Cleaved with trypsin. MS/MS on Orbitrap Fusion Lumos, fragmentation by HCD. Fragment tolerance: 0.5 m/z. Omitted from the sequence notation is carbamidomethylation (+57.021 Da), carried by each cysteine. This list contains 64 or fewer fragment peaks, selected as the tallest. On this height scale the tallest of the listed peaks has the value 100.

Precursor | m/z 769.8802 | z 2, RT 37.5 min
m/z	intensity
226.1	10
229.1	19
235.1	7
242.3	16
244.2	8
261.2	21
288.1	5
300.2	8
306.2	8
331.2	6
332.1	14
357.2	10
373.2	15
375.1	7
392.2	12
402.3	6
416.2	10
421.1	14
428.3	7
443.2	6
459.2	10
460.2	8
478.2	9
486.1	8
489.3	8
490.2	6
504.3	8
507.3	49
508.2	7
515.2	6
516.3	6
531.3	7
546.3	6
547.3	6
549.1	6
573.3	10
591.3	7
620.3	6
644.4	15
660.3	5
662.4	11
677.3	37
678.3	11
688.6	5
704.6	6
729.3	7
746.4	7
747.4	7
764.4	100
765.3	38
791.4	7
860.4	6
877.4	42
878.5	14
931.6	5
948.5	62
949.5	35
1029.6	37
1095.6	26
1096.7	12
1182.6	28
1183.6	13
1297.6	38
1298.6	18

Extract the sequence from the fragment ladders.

The precursor m/z of 769.8802 at charge 2+ translates to a neutral mass of 1537.746 Da.

Beginning at water plus a proton (19.018), read the y ions from the C-terminus:
y2 261.2: +242.2 = a gap (could be E + L/I, or K/Q + N, in either order)
y3 392.2: +131.0 = M
y4 507.3: +115.1 = D
y5 620.3: +113.0 = L/I
y6 677.3: +57.0 = G
y7 764.4: +87.1 = S
y8 877.4: +113.0 = L/I
y9 948.5: +71.1 = A
y10 1095.6: +147.1 = F
y11 1182.6: +87.0 = S
y12 1297.6: +115.0 = D
From the last y ion up to MH+: 241.2 = a gap (could be K/Q + L/I, in either order)

b series from the N-terminal end, starting value H+ (1.007):
b 242.3: +241.3 = a gap (could be K/Q + L/I, in either order)
b 357.2: +114.9 = D
b 591.3: +234.1 = a gap (could be A + Y, or F + S, or H + P, or M(+15.99) + S, in either order)
b 662.4: +71.1 = A

Combined: [241.3 Da]DSFALSGLDM[242.2 Da]. These steps give only the mass of each gap. L stands for leucine or isoleucine, which have the same mass.

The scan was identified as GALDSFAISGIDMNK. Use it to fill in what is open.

GAL accounts for the 241.3 gap (calc. 241.143).
NK accounts for the 242.2 gap (calc. 242.138).
The whole peptide comes to 1537.745 Da, against 1537.746 measured.

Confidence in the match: very high, 99%
Assignments: 242.3 -> b3+ | 244.2 -> y2-NH3+ | 261.2 -> y2+ | 357.2 -> b4+ | 375.1 -> y3-NH3+ | 392.2 -> y3+ | 416.2 -> a5+ | 489.3 -> y4-H2O+ | 507.3 -> y4+ | 508.2 -> y4+ 13C | 573.3 -> b6-H2O+ | 591.3 -> b6+ | 620.3 -> y5+ | 644.4 -> b7-H2O+ | 660.3 -> y6-NH3+ | 662.4 -> b7+ | 677.3 -> y6+ | 678.3 -> y6+ 13C | 746.4 -> y7-H2O+ | 764.4 -> y7+ | 765.3 -> y7+ 13C | 860.4 -> y8-NH3+ | 877.4 -> y8+ | 878.5 -> y8+ 13C | 931.6 -> y9-NH3+ | 948.5 -> y9+ | 949.5 -> y9+ 13C | 1095.6 -> y10+ | 1096.7 -> y10+ 13C | 1182.6 -> y11+ | 1183.6 -> y11+ 13C | 1297.6 -> y12+ | 1298.6 -> y12+ 13C